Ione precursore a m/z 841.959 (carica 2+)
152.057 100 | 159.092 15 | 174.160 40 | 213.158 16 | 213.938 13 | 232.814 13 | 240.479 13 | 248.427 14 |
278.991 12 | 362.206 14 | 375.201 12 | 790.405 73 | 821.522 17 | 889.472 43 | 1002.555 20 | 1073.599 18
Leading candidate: VISYFAIVGATQAASGK
Estimated probability: 0.90
Intensity explained: 42% | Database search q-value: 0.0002 | Taxon: Caenorhabditis elegans | Residues the ladder does not order: V1-I2, S3-F5, G9-A13, A14-K17
Matched peaks: {"362.21": "y4", "790.41": "y9", "889.47": "y10", "1002.56": "y11", "1073.60": "y12", "213.16": "b2"}

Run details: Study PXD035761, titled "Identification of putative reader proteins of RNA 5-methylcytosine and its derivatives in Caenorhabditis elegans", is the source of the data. The biological source of the sample is Caenorhabditis elegans. Experimental condition: material: whole worm lysate, RNA bait pulldown; time: gravid adult; medium: NGM plates with E. coli HB101. Protein digestion was performed with trypsin. The experiment used Q Exactive as its mass spectrometer. Fragments with a clear isotope pattern were recalculated as singly charged ions.